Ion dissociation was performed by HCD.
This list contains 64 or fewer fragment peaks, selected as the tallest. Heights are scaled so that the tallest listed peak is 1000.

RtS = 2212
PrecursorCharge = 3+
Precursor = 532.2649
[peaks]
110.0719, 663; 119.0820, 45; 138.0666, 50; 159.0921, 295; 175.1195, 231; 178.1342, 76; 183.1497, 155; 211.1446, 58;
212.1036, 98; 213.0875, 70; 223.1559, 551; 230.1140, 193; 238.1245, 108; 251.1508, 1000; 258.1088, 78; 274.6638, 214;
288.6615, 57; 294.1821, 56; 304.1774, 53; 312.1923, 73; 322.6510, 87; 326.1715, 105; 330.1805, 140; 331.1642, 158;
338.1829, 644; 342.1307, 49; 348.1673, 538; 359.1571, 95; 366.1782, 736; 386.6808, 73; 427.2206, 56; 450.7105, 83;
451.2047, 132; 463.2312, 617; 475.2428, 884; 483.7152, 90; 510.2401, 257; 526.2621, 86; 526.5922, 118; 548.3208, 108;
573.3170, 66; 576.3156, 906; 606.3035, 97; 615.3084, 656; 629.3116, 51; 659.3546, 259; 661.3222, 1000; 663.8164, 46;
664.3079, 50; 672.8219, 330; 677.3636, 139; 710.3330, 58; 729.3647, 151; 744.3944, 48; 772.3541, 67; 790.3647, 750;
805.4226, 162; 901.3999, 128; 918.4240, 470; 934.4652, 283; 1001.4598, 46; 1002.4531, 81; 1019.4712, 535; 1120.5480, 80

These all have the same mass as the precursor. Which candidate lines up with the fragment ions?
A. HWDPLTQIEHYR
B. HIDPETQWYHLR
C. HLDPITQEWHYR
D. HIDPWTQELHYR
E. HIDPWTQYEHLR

C fits best.

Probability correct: 99%
Explained peaks: 175.1195 -> y1; 338.1829 -> y2; 475.2428 -> y3; 238.1245 -> y3²⁺; 661.3222 -> y4; 331.1642 -> y4²⁺; 790.3647 -> y5; 918.4240 -> y6; 1019.4712 -> y7; 510.2401 -> y7²⁺; 615.3084 -> y9²⁺; 672.8219 -> y10²⁺; 729.3647 -> y11²⁺; 251.1508 -> b2; 366.1782 -> b3; 463.2312 -> b4; 576.3156 -> b5; 288.6615 -> b5²⁺; 677.3636 -> b6; 805.4226 -> b7; 934.4652 -> b8; 1120.5480 -> b9; 629.3116 -> b10²⁺; 322.6510 -> y4-NH3²⁺; 772.3541 -> y5-H2O; 386.6808 -> y5-H2O²⁺; 901.3999 -> y6-NH3; 450.7105 -> y6-H2O²⁺; 451.2047 -> y6-NH3²⁺; 1001.4598 -> y7-H2O; 1002.4531 -> y7-NH3; 606.3035 -> y9-H2O²⁺; 663.8164 -> y10-H2O²⁺; 664.3079 -> y10-NH3²⁺; 348.1673 -> b3-H2O; 659.3546 -> b6-H2O; 330.1805 -> b6-H2O²⁺; 223.1559 -> a2; 548.3208 -> a5; 526.2621 -> prec-H2O³⁺; 526.5922 -> prec-NH3³⁺; 183.1497 -> PI-CO internal; 211.1446 -> PI internal; 212.1036 -> TQ-H2O internal; 213.0875 -> DP internal; 230.1140 -> TQ internal; 258.1088 -> QE internal; 294.1821 -> PIT-H2O internal; 312.1923 -> PIT internal; 326.1715 -> LDP internal; 359.1571 -> TQE internal; 427.2206 -> DPIT internal; 110.0719 -> imm(H); 159.0921 -> imm(W)